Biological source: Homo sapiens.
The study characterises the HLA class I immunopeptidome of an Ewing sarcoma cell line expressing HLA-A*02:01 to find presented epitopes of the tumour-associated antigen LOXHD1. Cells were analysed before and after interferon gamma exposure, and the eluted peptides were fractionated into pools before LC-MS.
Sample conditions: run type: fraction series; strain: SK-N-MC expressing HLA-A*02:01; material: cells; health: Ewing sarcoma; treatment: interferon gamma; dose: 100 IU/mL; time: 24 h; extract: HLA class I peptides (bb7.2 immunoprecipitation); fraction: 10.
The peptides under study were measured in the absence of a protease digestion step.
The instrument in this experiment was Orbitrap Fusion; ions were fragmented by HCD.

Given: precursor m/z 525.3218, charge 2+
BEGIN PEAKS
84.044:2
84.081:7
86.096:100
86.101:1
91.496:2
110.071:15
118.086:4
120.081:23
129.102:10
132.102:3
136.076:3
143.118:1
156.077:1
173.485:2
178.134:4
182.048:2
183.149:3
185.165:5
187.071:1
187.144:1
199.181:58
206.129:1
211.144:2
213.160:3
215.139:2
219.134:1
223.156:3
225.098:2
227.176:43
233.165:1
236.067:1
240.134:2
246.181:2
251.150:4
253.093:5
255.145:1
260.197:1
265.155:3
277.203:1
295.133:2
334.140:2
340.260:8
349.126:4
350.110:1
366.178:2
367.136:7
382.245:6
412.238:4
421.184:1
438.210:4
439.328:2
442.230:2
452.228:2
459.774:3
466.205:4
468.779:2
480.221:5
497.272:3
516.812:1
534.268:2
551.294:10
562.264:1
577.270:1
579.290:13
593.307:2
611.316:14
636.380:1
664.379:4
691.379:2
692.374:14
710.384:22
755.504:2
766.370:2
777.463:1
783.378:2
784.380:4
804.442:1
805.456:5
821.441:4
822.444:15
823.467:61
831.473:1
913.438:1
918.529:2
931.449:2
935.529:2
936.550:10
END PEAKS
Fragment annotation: {"Imm-L/I": 86.10, "Imm-H": 110.07, "y(1)+": 132.10, "int(LV-CO)": 185.17, "a(2)+": 199.18, "int(LV)": 213.16, "int(HL-CO)": 223.16, "int(DH-CO)": 225.10, "b(2)+": 227.18, "y(4)-H2O++": 240.13, "int(HL)": 251.15, "int(DH)": 253.09, "b(3)+": 340.26, "int(DHL)": 366.18, "int(NDH)": 367.14, "y(3)+": 382.25, "y(7)++": 412.24, "b(4)+": 439.33, "int(LVND)": 442.23, "b(8)++": 459.77, "int(VNDH)": 466.21, "y(8)++": 468.78, "int(NDHL)": 480.22, "y(4)+": 497.27, "prec-NH3++": 516.81, "y(5)-H2O+": 593.31, "y(5)+": 611.32, "y(6)-H2O+": 692.37, "y(6)+": 710.38, "a(7)+": 777.46, "b(7)+": 805.46, "y(7)+": 823.47, "y(8)+": 936.55}
First choice: ILLVNDHLL (prob. 99%)
Error: +0.9 ppm; Backbone bonds with an ion: 8 of 8; Neutral mass: 1048.629 Da; Order not fixed by the main ion series: none